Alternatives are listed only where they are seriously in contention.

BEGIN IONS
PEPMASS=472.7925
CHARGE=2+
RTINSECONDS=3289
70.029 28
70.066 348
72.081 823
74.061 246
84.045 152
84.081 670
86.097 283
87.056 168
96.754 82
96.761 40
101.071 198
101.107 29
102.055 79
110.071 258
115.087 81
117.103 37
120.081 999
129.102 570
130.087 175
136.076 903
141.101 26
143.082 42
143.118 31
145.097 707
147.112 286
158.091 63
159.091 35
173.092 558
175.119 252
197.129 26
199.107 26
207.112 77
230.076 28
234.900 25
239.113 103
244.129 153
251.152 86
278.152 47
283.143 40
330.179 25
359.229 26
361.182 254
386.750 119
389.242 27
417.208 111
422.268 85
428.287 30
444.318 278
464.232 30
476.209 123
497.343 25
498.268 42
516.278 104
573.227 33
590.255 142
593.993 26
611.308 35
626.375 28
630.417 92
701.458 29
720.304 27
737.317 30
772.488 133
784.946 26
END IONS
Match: TAAALKLEK [99%]
Precursor error: +0.2 ppm
Explained intensity: 41%
Bond coverage: 6 of 8
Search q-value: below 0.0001
From protein: Apoptosis inhibitor 5 (TRIADDRAFT_62351, B3SDJ2)
Residues whose order the peaks leave open: L5-K6, L7-E8
Assigned peaks:
m/z 147.112: y1
m/z 389.242: y3
m/z 630.417: y5
m/z 701.458: y6
m/z 772.488: y7
m/z 386.750: y7^2
m/z 422.268: y8^2
m/z 173.092: b2
m/z 244.129: b3
m/z 129.102: y1-18
m/z 130.087: y1-17
m/z 74.061: a1
m/z 145.097: a2
m/z 84.045: E-18 immonium
m/z 84.081: K-17 immonium
m/z 86.097: L/I immonium
m/z 101.107: K immonium
m/z 102.055: E immonium
Apparently also in the isolation window: KSNSVYFNDGER, charge 3, m/z 472.56; its peaks: y1 175.119, b3 330.179, y3 361.182, b4 417.208, y4 476.209, b5 516.278, y5 590.255, y6 737.317

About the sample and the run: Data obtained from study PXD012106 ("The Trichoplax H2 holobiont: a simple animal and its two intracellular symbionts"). The sample was prepared from Trichoplax sp. H2. Sample details: material: whole animals. enzyme=trypsin. Instrument: Q Exactive; fragmentation: HCD.